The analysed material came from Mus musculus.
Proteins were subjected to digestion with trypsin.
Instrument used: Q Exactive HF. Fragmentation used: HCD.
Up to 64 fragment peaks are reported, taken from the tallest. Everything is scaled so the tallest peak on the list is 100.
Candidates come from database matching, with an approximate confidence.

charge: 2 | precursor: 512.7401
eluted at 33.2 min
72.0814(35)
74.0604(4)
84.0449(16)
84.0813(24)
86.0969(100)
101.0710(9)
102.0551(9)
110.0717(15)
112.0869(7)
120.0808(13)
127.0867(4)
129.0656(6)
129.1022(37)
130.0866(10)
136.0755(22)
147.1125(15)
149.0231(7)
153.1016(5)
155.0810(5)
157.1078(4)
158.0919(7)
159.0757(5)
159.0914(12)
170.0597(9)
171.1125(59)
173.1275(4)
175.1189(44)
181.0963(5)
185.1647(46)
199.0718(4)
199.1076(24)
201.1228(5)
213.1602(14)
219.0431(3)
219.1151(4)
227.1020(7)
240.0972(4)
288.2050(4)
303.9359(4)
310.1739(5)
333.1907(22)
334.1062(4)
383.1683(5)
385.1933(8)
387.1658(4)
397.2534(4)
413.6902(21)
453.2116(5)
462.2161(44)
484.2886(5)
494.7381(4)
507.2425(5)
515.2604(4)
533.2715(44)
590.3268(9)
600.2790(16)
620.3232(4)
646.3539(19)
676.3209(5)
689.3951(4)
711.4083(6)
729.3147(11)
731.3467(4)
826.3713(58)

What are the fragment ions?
[(175.1189, "y1 +R"), (453.2116, "y3 +YD"), (600.2790, "y4 +F"), (729.3147, "y5 +E"), (826.3713, "y6 +P"), (413.6902, "y6(2+)"), (462.2161, "y7(2+) +P"), (199.1076, "b2 +TP"), (157.1078, "y1-H2O"), (158.0919, "y1-NH3"), (181.0963, "b2-H2O"), (74.0604, "a1"), (171.1125, "a2"), (84.0449, "immonium E-H2O"), (102.0551, "immonium E"), (112.0869, "immonium R-NH3"), (120.0808, "immonium F"), (136.0755, "immonium Y")]

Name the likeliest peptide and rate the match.
- TPPEFYDR (prob. 0.99)

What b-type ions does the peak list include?
b2.